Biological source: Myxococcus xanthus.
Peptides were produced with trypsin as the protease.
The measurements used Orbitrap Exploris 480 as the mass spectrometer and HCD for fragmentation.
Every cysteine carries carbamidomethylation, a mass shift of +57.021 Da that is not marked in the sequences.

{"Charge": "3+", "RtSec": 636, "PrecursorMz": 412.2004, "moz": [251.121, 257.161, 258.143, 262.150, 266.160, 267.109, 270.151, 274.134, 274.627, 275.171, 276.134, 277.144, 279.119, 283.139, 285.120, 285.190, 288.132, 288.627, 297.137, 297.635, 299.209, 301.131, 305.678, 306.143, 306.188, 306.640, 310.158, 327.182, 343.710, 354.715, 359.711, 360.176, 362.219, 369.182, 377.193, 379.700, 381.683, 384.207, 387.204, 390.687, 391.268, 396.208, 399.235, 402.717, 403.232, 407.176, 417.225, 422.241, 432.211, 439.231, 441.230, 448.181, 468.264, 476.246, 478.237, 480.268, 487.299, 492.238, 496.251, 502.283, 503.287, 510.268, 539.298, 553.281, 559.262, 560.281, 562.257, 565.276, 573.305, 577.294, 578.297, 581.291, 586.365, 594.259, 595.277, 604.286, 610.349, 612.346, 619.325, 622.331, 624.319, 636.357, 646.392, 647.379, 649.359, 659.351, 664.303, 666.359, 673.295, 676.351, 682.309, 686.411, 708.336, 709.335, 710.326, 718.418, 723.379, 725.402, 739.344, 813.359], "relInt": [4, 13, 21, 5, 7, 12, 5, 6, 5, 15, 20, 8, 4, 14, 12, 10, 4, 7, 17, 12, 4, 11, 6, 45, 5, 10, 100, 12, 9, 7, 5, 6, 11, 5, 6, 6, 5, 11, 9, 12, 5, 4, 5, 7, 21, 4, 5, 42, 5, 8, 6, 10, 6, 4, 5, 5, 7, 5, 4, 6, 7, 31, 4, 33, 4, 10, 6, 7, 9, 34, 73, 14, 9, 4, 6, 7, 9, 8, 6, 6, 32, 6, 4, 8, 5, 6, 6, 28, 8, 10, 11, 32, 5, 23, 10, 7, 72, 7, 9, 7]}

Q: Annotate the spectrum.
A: 257.161 [y2-18]; 258.143 [y2-17]; 266.160 [b2]; 275.171 [y2]; 277.144 [y4^2]; 297.137 [b5-18^2]; 306.143 [b5^2]; 377.193 [b3-18]; 407.176 [b7^2]; 422.241 [y3]; 478.237 [b4-18]; 496.251 [b4]; 553.281 [y4]; 594.259 [b5-17]; 624.319 [y5]; 664.303 [b6-18]; 682.309 [b6]; 739.344 [y6]; 813.359 [b7]

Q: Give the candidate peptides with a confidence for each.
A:
- KHETN[Deamidated]AMFQK: 0.99

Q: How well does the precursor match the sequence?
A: -1.5 ppm, based on a calculated m/z of 412.2010.

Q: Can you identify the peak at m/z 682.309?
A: You are looking at b6 at m/z 682.309, which corresponds to the first 6 residues (KHETNA), charge 1+.

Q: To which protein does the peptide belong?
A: Uncharacterized protein (HNV28_20635, A0A7Y4IJZ3), residues 92 to 101 (other genes whose proteins hold it: 1).

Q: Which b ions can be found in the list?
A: b2, b4, b5, b6 and b7.